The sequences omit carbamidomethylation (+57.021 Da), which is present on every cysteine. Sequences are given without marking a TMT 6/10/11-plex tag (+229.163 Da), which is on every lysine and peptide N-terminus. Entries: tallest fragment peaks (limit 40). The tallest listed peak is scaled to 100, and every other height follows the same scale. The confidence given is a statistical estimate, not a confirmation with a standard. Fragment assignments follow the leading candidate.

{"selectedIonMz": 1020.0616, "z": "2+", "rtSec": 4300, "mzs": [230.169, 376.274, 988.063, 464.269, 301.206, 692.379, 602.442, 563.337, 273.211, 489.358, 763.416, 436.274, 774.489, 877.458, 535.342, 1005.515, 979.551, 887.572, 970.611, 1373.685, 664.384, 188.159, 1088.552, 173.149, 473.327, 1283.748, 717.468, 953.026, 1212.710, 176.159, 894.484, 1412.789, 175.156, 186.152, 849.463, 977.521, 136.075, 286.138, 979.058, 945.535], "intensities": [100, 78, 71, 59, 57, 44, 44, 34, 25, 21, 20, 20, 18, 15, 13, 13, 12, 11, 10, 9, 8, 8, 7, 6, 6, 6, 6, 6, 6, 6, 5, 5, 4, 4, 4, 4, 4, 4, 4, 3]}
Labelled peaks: 376.274 (y1 +K), 489.358 (y2 +I), 602.442 (y3 +L), 717.468 (y4 +D), 774.489 (y5 +G), 887.572 (y6 +L), 301.206 (b1 +A), 464.269 (b2 +Y), 563.337 (b3 +V), 692.379 (b4 +E), 763.416 (b5 +A), 877.458 (b6 +N), 1005.515 (b7 +Q), 970.611 (y7-CH4SO), 1212.710 (y9-CH4SO), 1283.748 (y10-CH4SO), 1412.789 (y11-CH4SO), 1088.552 (b8-CH4SO), 1373.685 (b11-CH4SO), 273.211 (a1), 436.274 (a2), 535.342 (a3), 664.384 (a4), 849.463 (a6), 977.521 (a7), 988.063 (precursor-CH4SO++), 286.138 (LGD internal), 136.075 (Imm-Y), 230.169 (tag ion)
Candidate peptides:
- AYVEANQM(+15.99)LGDLIK (secure)
Modifications: oxidation on M8
Precursor mass error: -4.3 ppm
Matched intensity: 92%
Bond coverage: 13 of 13
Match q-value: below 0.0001

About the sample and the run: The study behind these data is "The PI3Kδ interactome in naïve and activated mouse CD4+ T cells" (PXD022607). Sample origin: Mus musculus. The sample: material: CD4+ T cell blasts; extract: streptavidin affinity purification; mixed: p110δ-AviTag vs control pull-down, unstimulated vs TCR-stimulated. Digestion enzyme: trypsin. Setup: Q Exactive Plus, HCD.